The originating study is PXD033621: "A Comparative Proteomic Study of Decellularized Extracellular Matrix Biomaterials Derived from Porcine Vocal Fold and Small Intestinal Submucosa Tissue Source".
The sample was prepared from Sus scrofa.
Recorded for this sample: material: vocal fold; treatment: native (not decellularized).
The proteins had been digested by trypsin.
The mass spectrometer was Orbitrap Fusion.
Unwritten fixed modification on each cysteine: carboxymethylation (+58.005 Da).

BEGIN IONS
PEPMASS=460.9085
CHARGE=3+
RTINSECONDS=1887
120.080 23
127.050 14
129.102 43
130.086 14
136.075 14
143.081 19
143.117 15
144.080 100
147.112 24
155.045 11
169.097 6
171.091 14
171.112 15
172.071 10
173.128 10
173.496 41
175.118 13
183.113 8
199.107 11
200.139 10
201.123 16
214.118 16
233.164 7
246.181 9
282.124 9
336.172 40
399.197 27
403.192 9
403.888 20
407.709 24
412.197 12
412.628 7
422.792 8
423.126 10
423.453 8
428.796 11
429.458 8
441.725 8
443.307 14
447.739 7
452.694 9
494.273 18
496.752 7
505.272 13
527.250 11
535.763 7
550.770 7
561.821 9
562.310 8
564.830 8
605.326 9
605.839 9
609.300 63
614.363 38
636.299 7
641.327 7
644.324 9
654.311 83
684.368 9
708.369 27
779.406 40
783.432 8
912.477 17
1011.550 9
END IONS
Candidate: GNPTVEVDLHTAK (0.99)
Molecular formula: C59H97N17O21
Monoisotopic mass: 1379.7045 Da
Error: -0.6 ppm
Backbone bonds with an ion: 6 of 12
Residues the ladder does not order: G1-N2, P3-T4, D8-A12
Fragment matches: 129.10 -> y1-H2O | 130.09 -> y1-NH3 | 147.11 -> y1 | 155.05 -> b2-NH3 | 172.07 -> b2 | 200.14 -> y2-H2O | 201.12 -> y2-NH3 | 403.89 -> y11^3 | 447.74 -> y8-H2O^2 | 605.33 -> y11^2 | 609.30 -> b12-NH3^2 | 684.37 -> y6 | 783.43 -> y7 | 912.48 -> y8 | 1011.55 -> y9